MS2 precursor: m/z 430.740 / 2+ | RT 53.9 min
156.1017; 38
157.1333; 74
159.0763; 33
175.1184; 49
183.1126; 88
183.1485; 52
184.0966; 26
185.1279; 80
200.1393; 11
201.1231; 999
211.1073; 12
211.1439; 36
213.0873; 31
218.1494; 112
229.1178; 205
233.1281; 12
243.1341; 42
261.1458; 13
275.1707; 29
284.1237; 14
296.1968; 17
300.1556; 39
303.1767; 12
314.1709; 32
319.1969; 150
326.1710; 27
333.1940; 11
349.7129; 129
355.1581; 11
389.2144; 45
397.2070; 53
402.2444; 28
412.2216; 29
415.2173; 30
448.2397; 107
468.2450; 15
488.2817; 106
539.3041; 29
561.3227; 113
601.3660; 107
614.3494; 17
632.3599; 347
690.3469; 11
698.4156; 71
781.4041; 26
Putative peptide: DLAIETAK
Conf.: 0.99
Intensity explained: 67%
Bond coverage: 5 of 7
Protein match: Osmotically-inducible protein Y (PA4739, Q9HV60)
Residues: 90-97
Organism: Pseudomonas aeruginosa
Precursor neutral mass: 859.465 Da
Fragment matches: {"157.13": "LA-CO internal", "185.13": "LA internal", "200.14": "y2-H2O", "201.12": "a2", "211.11": "b2-H2O", "218.15": "y2", "229.12": "b2", "243.13": "IE internal", "300.16": "b3", "314.17": "AIE internal", "319.20": "y3", "415.22": "AIET internal", "448.24": "y4", "561.32": "y5", "614.35": "y6-H2O", "632.36": "y6"}

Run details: The biological material was derived from Pseudomonas aeruginosa PAO1. Experimental condition: material: cells; medium: M9 minimal medium; time: 16 h (mid-log phase). Digestion was done with trypsin. Measurements were performed with Q Exactive as the instrument.